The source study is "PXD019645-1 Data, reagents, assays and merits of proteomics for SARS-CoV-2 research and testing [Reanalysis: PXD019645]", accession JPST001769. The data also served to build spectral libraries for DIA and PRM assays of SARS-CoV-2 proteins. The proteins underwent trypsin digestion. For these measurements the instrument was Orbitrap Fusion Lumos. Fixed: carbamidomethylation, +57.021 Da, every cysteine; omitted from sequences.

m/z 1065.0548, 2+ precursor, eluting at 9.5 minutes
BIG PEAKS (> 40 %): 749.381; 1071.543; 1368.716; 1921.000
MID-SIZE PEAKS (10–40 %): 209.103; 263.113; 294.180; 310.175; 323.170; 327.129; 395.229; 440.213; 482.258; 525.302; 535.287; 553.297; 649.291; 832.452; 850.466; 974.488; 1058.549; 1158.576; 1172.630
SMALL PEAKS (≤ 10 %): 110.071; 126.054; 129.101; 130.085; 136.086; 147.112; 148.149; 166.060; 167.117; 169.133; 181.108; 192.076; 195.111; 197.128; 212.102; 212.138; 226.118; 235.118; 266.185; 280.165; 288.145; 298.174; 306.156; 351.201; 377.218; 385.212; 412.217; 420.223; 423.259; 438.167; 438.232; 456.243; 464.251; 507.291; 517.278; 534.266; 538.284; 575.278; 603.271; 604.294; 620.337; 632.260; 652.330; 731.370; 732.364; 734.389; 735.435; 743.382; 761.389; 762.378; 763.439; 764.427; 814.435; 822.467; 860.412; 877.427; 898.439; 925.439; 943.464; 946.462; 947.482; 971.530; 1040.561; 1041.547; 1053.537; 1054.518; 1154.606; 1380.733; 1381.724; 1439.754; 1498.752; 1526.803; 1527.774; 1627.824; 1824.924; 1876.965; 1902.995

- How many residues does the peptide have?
  20 residues long.

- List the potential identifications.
  AHPPVTSAPLSPPQPNDLYK - almost certain, 99%

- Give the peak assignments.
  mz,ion
147.11,y1
310.18,y2
423.26,y3
538.28,y4
652.33,y5
749.38,y6
877.43,y7
974.49,y8
1071.54,y9
1158.58,y10
1368.72,y12
1439.75,y13
1526.80,y14
1627.82,y15
1921.00,y18
209.10,b2
306.16,b3
761.39,b8
971.53,b10
1058.55,b11
1380.73,b14
129.10,y1-H2O
130.09,y1-NH3
731.37,y6-H2O
732.36,y6-NH3
860.41,y7-NH3
1053.54,y9-H2O
1054.52,y9-NH3
1903.00,y18-H2O
288.15,b3-H2O
743.38,b8-H2O
1040.56,b11-H2O
181.11,a2
167.12,int PP-CO
169.13,int PV-CO
195.11,int PP
197.13,int PV
212.10,int PN
226.12,int PQ
235.12,int HP
280.17,int PVT-H2O
294.18,int PPV
298.17,int PVT
323.17,int PPQ
327.13,int PND
395.23,int PPVT
420.22,int PPQP
440.21,int PNDL
456.24,int PVTSA
482.26,int PPVTS
534.27,int PPQPN
553.30,int PPVTSA
620.34,int PLSPPQ
649.29,int PPQPND
110.07,imm(H)

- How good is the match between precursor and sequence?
  That is an error of -0.1 ppm, since the calculated m/z is 1065.0549.